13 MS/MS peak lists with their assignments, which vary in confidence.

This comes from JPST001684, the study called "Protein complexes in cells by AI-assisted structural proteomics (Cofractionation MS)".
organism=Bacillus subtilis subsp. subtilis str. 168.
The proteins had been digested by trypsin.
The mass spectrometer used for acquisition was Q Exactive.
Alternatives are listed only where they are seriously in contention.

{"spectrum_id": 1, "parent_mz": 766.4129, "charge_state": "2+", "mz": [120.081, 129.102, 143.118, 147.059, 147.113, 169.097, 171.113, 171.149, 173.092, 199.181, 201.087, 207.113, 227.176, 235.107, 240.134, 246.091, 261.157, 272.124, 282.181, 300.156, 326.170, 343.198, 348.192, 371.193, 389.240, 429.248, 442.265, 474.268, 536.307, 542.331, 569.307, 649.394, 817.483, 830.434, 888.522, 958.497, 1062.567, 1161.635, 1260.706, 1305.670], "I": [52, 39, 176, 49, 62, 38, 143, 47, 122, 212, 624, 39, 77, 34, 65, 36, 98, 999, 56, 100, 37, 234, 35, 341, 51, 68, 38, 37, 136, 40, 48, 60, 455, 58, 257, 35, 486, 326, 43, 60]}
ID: AEAVVC[+71.0371]APALFLEK
Estimated probability: 90%
Other possibilities: none found
Organism: Bacillus subtilis
Interpreted peaks: [(120.081, "immonium F"), (129.102, "y1-H2O"), (143.118, "int AV-CO"), (147.113, "y1"), (169.097, "int AP"), (171.113, "int AV"), (173.092, "a2"), (201.087, "b2"), (240.134, "int APA"), (246.091, "int C[+71.0371]A"), (272.124, "b3"), (282.181, "int PAL"), (300.156, "int EAV"), (343.198, "a4"), (371.193, "b4"), (389.240, "y3"), (429.248, "int PALF"), (536.307, "y4"), (542.331, "int PALFL"), (649.394, "y5"), (817.483, "y7"), (888.522, "y8"), (1062.567, "y9"), (1161.635, "y10"), (1260.706, "y11")]

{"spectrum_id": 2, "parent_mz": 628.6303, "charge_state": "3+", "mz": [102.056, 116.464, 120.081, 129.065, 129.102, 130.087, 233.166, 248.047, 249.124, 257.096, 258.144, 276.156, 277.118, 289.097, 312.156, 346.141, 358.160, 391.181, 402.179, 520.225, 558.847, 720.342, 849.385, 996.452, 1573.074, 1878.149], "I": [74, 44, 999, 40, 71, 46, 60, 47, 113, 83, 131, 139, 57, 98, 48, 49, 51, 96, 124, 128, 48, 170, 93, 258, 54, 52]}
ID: C[+71.0371]NLEMILFESLEDEK
Estimated probability: 90%
Other possibilities: none found
Organism: Bacillus subtilis
Interpreted peaks: [(102.056, "immonium E"), (120.081, "immonium F"), (129.102, "y1-H2O"), (130.087, "y1-NH3"), (249.124, "int FE-CO"), (258.144, "y2-H2O"), (276.156, "y2"), (277.118, "int FE"), (289.097, "b2"), (358.160, "int LED"), (391.181, "y3"), (402.179, "b3"), (520.225, "y4"), (720.342, "y6"), (849.385, "y7"), (996.452, "y8")]

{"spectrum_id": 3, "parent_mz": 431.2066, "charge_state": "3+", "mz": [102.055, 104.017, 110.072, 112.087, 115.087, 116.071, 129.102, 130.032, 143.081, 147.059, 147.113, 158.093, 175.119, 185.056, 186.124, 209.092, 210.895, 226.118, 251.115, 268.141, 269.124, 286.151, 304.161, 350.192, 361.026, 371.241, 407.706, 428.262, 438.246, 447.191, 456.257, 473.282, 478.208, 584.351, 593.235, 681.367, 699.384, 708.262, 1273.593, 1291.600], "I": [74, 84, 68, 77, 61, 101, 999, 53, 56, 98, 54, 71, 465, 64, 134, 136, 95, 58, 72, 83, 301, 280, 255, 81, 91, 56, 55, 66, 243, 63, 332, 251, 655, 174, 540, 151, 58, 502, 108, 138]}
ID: ERLGKDDC[+71.0371]ER
Estimated probability: 90%
Other possibilities: none found
Organism: Bacillus subtilis
Interpreted peaks: [(102.055, "a1"), (112.087, "immonium R-NH3"), (158.093, "y1-NH3"), (175.119, "y1"), (186.124, "int GK"), (268.141, "b2-H2O"), (269.124, "b2-NH3"), (286.151, "b2"), (304.161, "y2"), (350.192, "b6^2"), (371.241, "a3"), (407.706, "b7^2"), (428.262, "a4"), (438.246, "b4-H2O"), (447.191, "y7^2"), (456.257, "b4"), (478.208, "y3"), (584.351, "b5"), (593.235, "y4"), (681.367, "b6-H2O"), (699.384, "b6"), (708.262, "y5"), (1291.600, "precursor")]

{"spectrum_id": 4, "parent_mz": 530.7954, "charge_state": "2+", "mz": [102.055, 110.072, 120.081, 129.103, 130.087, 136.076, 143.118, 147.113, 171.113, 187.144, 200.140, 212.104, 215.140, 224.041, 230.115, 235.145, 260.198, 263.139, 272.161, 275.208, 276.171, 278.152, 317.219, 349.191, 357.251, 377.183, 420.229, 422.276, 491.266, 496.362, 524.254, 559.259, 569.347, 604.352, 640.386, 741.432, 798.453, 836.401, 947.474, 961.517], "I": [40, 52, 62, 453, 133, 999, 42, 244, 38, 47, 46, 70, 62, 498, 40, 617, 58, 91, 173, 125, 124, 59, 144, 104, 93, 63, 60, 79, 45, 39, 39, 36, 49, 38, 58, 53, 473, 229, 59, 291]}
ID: VYGTAFFKK
Estimated probability: 99%
Other possibilities: none found
Molecular formula: C53H77N11O12; Organism: Bacillus subtilis
Interpreted peaks: [(120.081, "immonium F"), (129.103, "y1-H2O"), (130.087, "y1-NH3"), (136.076, "immonium Y"), (147.113, "y1"), (212.104, "int GTA-H2O"), (230.115, "int GTA"), (235.145, "a2"), (263.139, "b2"), (275.208, "y2"), (276.171, "int FK"), (377.183, "int GTAF"), (422.276, "y3"), (569.347, "y4"), (640.386, "y5"), (741.432, "y6"), (798.453, "y7"), (961.517, "y8")]

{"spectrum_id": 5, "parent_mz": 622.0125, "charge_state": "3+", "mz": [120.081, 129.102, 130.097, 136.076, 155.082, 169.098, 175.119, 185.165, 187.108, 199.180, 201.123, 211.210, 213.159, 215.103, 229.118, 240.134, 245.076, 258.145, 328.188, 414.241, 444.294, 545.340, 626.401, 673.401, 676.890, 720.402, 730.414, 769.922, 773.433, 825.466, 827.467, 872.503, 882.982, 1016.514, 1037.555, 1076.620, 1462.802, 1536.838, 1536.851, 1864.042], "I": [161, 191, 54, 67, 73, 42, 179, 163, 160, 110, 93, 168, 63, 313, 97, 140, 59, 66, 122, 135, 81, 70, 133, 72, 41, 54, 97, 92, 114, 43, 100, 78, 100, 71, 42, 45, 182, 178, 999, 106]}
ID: IVFIKDGRFFSEIHR
Estimated probability: 90%
Other possibilities: none found
Molecular formula: C88H134N24O21; Organism: Bacillus subtilis
Interpreted peaks: [(120.081, "immonium F"), (175.119, "y1"), (185.165, "a2"), (213.159, "b2"), (720.402, "b12^2"), (1076.620, "b9")]

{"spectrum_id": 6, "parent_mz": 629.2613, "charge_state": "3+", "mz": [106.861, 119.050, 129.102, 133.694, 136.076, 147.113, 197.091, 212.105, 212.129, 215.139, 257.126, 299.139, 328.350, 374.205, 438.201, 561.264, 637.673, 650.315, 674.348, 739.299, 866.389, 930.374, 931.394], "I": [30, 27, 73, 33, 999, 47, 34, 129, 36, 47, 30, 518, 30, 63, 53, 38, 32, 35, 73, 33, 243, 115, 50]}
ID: NPSNC[+71.0371]YGEESNAVC[+71.0371]EK
Estimated probability: 60%
Other possibilities: none found
Interpreted peaks: [(129.102, "y1-H2O"), (136.076, "immonium Y"), (147.113, "y1"), (212.105, "b2"), (299.139, "b3")]

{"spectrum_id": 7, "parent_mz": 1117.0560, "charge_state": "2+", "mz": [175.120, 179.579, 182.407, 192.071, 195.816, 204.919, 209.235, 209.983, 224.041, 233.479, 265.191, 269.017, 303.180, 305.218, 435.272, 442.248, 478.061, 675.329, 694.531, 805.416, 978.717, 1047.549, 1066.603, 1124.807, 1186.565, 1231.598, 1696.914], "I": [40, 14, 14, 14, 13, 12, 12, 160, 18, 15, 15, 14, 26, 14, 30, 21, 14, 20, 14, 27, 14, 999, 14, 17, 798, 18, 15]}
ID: no reliable match

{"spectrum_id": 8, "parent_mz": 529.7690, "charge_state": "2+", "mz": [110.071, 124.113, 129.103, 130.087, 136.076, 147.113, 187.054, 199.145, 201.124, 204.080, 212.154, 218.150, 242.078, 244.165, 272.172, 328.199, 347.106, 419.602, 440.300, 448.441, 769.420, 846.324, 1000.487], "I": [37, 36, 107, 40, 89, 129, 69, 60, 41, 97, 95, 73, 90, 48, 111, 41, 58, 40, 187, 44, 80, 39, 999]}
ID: VTVHMSADAK
Estimated probability: 90%
Other possibilities: none found
Molecular formula: C44H75N13O15S; Organism: Bacillus subtilis
Interpreted peaks: [(110.071, "immonium H"), (129.103, "y1-H2O"), (130.087, "y1-NH3"), (147.113, "y1"), (201.124, "b2"), (218.150, "y2")]

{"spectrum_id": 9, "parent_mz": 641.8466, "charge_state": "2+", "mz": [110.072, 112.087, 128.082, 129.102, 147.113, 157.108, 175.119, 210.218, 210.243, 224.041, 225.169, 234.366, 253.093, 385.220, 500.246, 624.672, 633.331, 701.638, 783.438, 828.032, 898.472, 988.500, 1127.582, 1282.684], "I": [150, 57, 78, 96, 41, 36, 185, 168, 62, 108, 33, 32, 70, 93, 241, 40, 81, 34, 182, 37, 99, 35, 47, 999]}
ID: RLDDGITHVTR
Estimated probability: 90%
Other possibilities: none found
Molecular formula: C53H91N19O18; Organism: Bacillus subtilis
Interpreted peaks: [(110.072, "immonium H"), (112.087, "immonium R-NH3"), (157.108, "y1-H2O"), (175.119, "y1"), (385.220, "b3"), (500.246, "b4"), (633.331, "precursor-NH3^2"), (783.438, "y7"), (898.472, "y8"), (1282.684, "precursor")]

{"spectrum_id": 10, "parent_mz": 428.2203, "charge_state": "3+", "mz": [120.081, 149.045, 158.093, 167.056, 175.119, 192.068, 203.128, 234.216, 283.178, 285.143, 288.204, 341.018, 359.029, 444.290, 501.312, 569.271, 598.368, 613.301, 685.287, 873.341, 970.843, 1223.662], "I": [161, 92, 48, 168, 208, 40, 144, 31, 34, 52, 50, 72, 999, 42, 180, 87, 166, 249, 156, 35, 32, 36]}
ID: LKYENEM[+15.9949]ALR
Estimated probability: 90%
Other possibilities: none found
Molecular formula: C55H91N15O18S
Interpreted peaks: [(158.093, "y1-NH3"), (175.119, "y1"), (203.128, "b3^2"), (288.204, "y2")]

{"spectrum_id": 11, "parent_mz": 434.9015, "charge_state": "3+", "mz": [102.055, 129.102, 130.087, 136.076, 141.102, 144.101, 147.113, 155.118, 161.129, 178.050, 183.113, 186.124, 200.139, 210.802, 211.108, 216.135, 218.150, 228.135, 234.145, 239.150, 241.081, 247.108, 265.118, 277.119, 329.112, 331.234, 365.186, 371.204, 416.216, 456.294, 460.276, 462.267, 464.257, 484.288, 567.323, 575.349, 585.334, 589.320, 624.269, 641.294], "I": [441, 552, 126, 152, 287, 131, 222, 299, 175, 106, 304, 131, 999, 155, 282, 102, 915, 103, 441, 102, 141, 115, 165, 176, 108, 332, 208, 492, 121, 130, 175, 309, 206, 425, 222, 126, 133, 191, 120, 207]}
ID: ETELLAADVVSR
Estimated probability: 60%
Other possibilities: TLEERVADLEK (15%)
The fragments do not clearly separate these candidates.
Interpreted peaks (best match): [(102.055, "a1")]

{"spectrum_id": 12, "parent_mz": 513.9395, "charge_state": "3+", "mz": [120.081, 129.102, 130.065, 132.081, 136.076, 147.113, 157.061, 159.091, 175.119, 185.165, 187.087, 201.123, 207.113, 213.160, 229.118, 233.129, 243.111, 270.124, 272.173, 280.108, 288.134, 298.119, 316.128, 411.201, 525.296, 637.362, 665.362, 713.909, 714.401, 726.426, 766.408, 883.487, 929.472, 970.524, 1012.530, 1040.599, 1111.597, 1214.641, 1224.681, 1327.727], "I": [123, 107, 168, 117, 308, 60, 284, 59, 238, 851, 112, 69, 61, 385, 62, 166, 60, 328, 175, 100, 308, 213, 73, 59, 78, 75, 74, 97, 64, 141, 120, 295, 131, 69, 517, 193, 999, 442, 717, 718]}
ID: EWIVENQVNRPR
Estimated probability: 99%
Other possibilities: none found
Molecular formula: C67H106N22O20; Organism: Bacillus subtilis
Interpreted peaks: [(159.091, "immonium W"), (175.119, "y1"), (185.165, "int IV-CO"), (201.123, "int VE-CO"), (213.160, "int IV"), (229.118, "int VE"), (243.111, "int NQ"), (272.173, "y2"), (288.134, "a2"), (298.119, "b2-H2O"), (316.128, "b2"), (411.201, "b3-H2O"), (883.487, "y7"), (1012.530, "y8"), (1111.597, "y9"), (1224.681, "y10")]

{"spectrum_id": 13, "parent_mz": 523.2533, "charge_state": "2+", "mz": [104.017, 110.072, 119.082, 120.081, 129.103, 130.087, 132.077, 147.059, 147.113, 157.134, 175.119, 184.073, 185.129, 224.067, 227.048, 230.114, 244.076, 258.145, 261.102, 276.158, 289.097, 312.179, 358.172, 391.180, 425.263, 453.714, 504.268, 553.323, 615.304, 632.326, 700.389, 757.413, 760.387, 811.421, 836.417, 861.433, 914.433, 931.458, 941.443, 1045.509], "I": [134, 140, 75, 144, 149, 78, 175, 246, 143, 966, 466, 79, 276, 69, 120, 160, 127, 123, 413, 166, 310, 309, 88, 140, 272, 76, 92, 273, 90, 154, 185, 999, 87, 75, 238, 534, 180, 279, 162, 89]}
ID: NC[+71.0371]GFQLHR
Estimated probability: 90%
Other possibilities: none found
Organism: Bacillus subtilis
Interpreted peaks: [(110.072, "immonium H"), (120.081, "immonium F"), (175.119, "y1"), (261.102, "a2"), (289.097, "b2"), (312.179, "y2"), (425.263, "y3"), (553.323, "y4"), (700.389, "y5"), (757.413, "y6"), (914.433, "y7-NH3"), (931.458, "y7"), (1045.509, "precursor")]